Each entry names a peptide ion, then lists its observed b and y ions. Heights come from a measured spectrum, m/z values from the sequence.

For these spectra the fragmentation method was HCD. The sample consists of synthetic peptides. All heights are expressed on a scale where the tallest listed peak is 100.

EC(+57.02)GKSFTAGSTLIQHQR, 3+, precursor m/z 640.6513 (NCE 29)
175.119, 36 [y_1]
220.622, 9 [y_3²⁺]
284.651, 7 [y_4²⁺]
290.081, 13 [b_2]
303.178, 29 [y_2]
341.193, 21 [y_5²⁺]
397.735, 18 [y_6²⁺]
440.236, 41 [y_3]
448.259, 13 [y_7²⁺]
513.221, 6 [b_10²⁺]
520.286, 11 [y_9²⁺]
555.804, 13 [y_10²⁺]
563.745, 6 [b_11²⁺]
568.295, 100 [y_4]
606.328, 12 [y_11²⁺]
620.287, 13 [b_12²⁺]
679.862, 10 [y_12²⁺]
681.379, 98 [y_5]
723.378, 39 [y_13²⁺]
787.426, 8 [y_14²⁺]
794.463, 34 [y_6]
810.345, 7 [b_7]
815.937, 39 [y_15²⁺]
873.417, 10 [b_16²⁺]
881.382, 9 [b_8]
895.511, 13 [y_7]
982.543, 7 [y_8]
1039.564, 19 [y_9]
1126.483, 8 [b_11]
1239.567, 5 [b_12]

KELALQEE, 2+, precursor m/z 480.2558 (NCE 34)
148.060, 100 [y_1]
258.145, 19 [b_2]
277.103, 14 [y_2]
278.179, 3 [b_5²⁺]
371.229, 32 [b_3]
405.162, 6 [y_3]
442.266, 56 [b_4]
518.246, 2 [y_4]
555.350, 69 [b_5]
683.409, 30 [b_6]
812.451, 9 [b_7]

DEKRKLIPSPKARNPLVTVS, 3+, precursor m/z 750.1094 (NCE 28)
106.050, 3 [y_1]
205.118, 16 [y_2]
306.166, 6 [y_3]
405.234, 2 [y_4]
442.272, 16 [b_7²⁺]
490.798, 4 [b_8²⁺]
534.314, 12 [b_9²⁺]
591.354, 6 [y_11²⁺]
615.371, 18 [y_6]
646.888, 4 [b_11²⁺]
682.406, 100 [b_12²⁺]
683.396, 9 [y_13²⁺]
760.457, 2 [b_13²⁺]
770.452, 2 [b_6]
817.478, 7 [b_14²⁺]
883.536, 13 [b_7]
922.547, 8 [b_16²⁺]
956.552, 4 [y_9]
972.081, 33 [b_17²⁺]
1022.605, 20 [b_18²⁺]
1067.621, 4 [b_9]
1072.139, 2 [b_19²⁺]
1181.700, 2 [y_11]

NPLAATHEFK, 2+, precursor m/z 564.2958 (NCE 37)
147.113, 19 [y_1]
212.103, 26 [b_2]
294.181, 30 [y_2]
325.187, 33 [b_3]
331.169, 3 [y_5²⁺]
353.188, 8 [b_7²⁺]
366.687, 3 [y_6²⁺]
396.224, 7 [b_4]
402.206, 4 [y_7²⁺]
423.224, 13 [y_3]
458.748, 4 [y_8²⁺]
467.261, 2 [b_5]
507.274, 15 [y_9²⁺]
560.283, 25 [y_4]
661.330, 30 [y_5]
732.367, 44 [y_6]
803.405, 100 [y_7]
834.410, 2 [b_8]
916.489, 31 [y_8]
1013.541, 4 [y_9]

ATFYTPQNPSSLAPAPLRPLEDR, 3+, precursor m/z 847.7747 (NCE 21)
173.092, 2 [b_2]
175.119, 1 [y_1]
290.146, 1 [y_2]
320.160, 5 [b_3]
393.217, 1 [y_6²⁺]
419.188, 1 [y_3]
483.224, 6 [b_4]
498.285, 1 [y_8²⁺]
582.330, 3 [y_10²⁺]
584.271, 17 [b_5]
617.849, 2 [y_11²⁺]
629.325, 1 [y_5]
674.391, 1 [y_12²⁺]
717.907, 1 [y_13²⁺]
761.423, 1 [y_14²⁺]
809.383, 1 [b_7]
809.949, 13 [y_15²⁺]
866.971, 5 [y_16²⁺]
923.426, 2 [b_8]
931.000, 2 [y_17²⁺]
979.526, 100 [y_18²⁺]
1030.050, 26 [y_19²⁺]
1111.582, 13 [y_20²⁺]
1126.589, 1 [b_21²⁺]
1184.103, 1 [b_22²⁺]
1185.116, 3 [y_21²⁺]
1307.627, 1 [b_12]
1378.664, 1 [b_13]